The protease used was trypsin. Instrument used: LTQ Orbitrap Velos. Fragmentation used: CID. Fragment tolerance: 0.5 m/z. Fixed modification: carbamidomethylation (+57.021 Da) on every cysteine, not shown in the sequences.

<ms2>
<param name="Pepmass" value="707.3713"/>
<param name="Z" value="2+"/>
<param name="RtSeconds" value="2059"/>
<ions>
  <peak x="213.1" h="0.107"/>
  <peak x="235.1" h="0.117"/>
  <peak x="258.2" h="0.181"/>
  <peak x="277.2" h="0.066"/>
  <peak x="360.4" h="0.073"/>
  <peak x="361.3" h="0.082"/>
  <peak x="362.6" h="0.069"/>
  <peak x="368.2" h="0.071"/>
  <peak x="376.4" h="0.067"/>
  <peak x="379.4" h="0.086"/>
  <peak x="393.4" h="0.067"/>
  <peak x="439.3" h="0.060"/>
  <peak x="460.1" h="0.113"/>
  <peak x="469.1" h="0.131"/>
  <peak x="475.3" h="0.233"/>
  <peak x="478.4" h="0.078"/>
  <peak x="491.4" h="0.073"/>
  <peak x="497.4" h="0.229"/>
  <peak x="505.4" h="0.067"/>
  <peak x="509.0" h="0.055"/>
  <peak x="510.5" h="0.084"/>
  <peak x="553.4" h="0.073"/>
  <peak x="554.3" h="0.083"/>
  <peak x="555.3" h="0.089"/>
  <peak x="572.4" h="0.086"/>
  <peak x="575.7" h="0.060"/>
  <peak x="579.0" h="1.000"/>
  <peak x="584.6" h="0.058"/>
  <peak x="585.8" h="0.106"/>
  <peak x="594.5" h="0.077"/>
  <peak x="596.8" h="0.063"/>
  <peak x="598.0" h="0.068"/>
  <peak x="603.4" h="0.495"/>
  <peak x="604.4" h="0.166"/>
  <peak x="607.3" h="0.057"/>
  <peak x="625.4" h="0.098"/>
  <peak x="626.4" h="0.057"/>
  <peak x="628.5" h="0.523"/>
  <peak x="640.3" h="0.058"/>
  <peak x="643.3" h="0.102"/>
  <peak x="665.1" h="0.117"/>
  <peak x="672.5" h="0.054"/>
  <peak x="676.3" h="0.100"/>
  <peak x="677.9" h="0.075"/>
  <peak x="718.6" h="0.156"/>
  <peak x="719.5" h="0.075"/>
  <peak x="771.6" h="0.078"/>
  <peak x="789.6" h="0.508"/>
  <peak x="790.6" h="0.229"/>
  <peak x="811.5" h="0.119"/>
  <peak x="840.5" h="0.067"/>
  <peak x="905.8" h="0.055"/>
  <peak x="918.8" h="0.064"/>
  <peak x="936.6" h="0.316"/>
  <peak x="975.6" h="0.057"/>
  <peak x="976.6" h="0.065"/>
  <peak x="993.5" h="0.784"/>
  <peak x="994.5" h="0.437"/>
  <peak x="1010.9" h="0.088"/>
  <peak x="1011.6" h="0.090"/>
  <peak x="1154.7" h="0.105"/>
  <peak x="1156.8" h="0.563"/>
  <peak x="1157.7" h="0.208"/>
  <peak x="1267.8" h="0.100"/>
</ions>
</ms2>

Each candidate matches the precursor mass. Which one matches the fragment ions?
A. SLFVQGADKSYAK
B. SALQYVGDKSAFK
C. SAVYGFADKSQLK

C. Tally of matched b and y ions: 4 for A, 4 for B and 17 for C.

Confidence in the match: 99%
Fragment ions:
y4: 475.3
y5 +K: 603.4
y6 +D: 718.6
y7 +A: 789.6
y8 +F: 936.6
y8(2+): 469.1
y9 +G: 993.5
y9(2+): 497.4
y10 +Y: 1156.8
y10(2+): 579.0
y11(2+) +V: 628.5
b3 +SAV: 258.2
b5 +YG: 478.4
b6 +F: 625.4
b8 +AD: 811.5
b11 +KSQ: 1154.7
b12 +L: 1267.8
y7-H2O: 771.6
y9-H2O: 975.6
y9-NH3: 976.6
b6-H2O: 607.3
a4: 393.4
b5-H2O or y8-H2O(2+): 460.1
y5 13C: 604.4
y6 13C: 719.5
y7 13C: 790.6
y9 13C: 994.5
y10 13C: 1157.7